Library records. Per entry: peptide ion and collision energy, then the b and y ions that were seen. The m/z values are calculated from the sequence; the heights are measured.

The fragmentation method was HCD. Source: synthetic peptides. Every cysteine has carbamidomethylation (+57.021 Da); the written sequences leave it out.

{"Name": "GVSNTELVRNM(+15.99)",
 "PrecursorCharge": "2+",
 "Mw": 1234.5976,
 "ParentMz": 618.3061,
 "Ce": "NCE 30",
 "mz_values": [436.197, 535.266, 648.350, 777.392, 878.440, 157.097, 1079.515, 992.483, 358.172, 280.096, 244.129, 166.053, 459.220],
 "intensity_values": [1.000, 0.880, 0.790, 0.780, 0.660, 0.520, 0.390, 0.290, 0.170, 0.160, 0.150, 0.130, 0.130],
 "label": ["y3", "y4", "y5", "y6", "y7", "b2", "y9", "y8", "b4", "y2", "b3", "y1", "b5"]}

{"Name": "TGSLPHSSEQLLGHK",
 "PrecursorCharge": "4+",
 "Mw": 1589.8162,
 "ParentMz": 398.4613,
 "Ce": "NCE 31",
 "mz_values": [454.277, 341.193, 567.361, 284.172, 159.076, 616.823, 998.527, 568.296, 896.411, 147.113, 246.108, 448.709, 911.495, 1024.469, 227.642, 767.368, 411.551, 499.767, 695.420, 359.193, 593.304, 824.462, 1135.585],
 "intensity_values": [1.000, 0.920, 0.370, 0.360, 0.340, 0.310, 0.300, 0.220, 0.200, 0.190, 0.160, 0.120, 0.110, 0.090, 0.080, 0.070, 0.050, 0.030, 0.030, 0.020, 0.020, 0.020, 0.020],
 "label": ["y4", "y3", "y5", "y2", "b2", "y11^2", "y9", "y10^2", "b9", "y1", "b3", "b9^2", "y8", "b10", "y4^2", "b8", "y11^3", "y9^2", "y6", "b4", "b6", "y7", "y10"]}

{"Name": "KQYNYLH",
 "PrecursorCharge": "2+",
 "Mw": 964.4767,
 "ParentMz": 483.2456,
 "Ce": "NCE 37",
 "mz_values": [156.077, 269.161, 709.330, 432.224, 546.267, 257.161, 420.224, 697.330, 534.267, 837.389],
 "intensity_values": [1.000, 0.140, 0.070, 0.050, 0.050, 0.030, 0.030, 0.030, 0.020, 0.020],
 "label": ["y1", "y2", "y5", "y3", "y4", "b2", "b3", "b5", "b4", "y6"]}

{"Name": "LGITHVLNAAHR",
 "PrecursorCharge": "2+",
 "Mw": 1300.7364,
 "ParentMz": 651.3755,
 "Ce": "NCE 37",
 "mz_values": [681.379, 780.448, 917.506, 175.119, 459.257, 1018.554, 568.295, 509.781, 522.303, 621.372, 454.252, 594.833, 312.178, 383.215, 171.113, 385.245],
 "intensity_values": [1.000, 0.850, 0.500, 0.460, 0.320, 0.290, 0.250, 0.220, 0.170, 0.120, 0.110, 0.110, 0.080, 0.070, 0.060, 0.060],
 "label": ["y6", "y7", "y8", "y1", "y8^2", "y9", "y5", "y9^2", "b5", "b6", "y4", "y11^2", "y2", "y3", "b2", "b4"]}

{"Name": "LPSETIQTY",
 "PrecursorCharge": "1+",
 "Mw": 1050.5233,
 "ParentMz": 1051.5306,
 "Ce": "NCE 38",
 "mz_values": [528.266, 427.219, 211.144, 298.176, 182.081, 283.129, 641.350],
 "intensity_values": [1.000, 0.773, 0.698, 0.623, 0.528, 0.151, 0.113],
 "label": ["b5", "b4", "b2", "b3", "y1", "y2", "b6"]}

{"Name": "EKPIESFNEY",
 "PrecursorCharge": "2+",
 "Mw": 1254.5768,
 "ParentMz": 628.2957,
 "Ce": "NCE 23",
 "mz_values": [182.081, 1074.510, 998.447, 537.759, 945.468, 597.324, 468.282, 311.124, 425.167, 659.267, 831.425, 258.145, 473.237, 788.310, 572.235, 684.356],
 "intensity_values": [1.000, 0.560, 0.460, 0.370, 0.300, 0.210, 0.170, 0.140, 0.140, 0.130, 0.130, 0.090, 0.090, 0.090, 0.060, 0.060],
 "label": ["y1", "b9", "y8", "b9^2", "b8", "b5", "b4", "y2", "y3", "y5", "b7", "b2", "b8^2", "y6", "y4", "b6"]}

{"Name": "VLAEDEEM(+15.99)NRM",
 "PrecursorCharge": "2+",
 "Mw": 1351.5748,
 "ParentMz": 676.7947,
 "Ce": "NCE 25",
 "mz_values": [1140.430, 213.160, 940.350, 1069.392, 570.718, 284.197, 627.260, 696.280, 825.323, 567.238, 602.269, 413.239, 420.202, 1253.514, 528.266, 306.159, 535.200, 470.679, 657.309, 786.352],
 "intensity_values": [1.000, 0.580, 0.440, 0.390, 0.210, 0.170, 0.170, 0.140, 0.140, 0.110, 0.070, 0.060, 0.060, 0.060, 0.040, 0.030, 0.030, 0.020, 0.020, 0.020],
 "label": ["y9", "b2", "y7", "y8", "y9^2", "b3", "y10^2", "y5", "y6", "y4", "b10^2", "b4", "y3", "y10", "b5", "y2", "y8^2", "y7^2", "b6", "b7"]}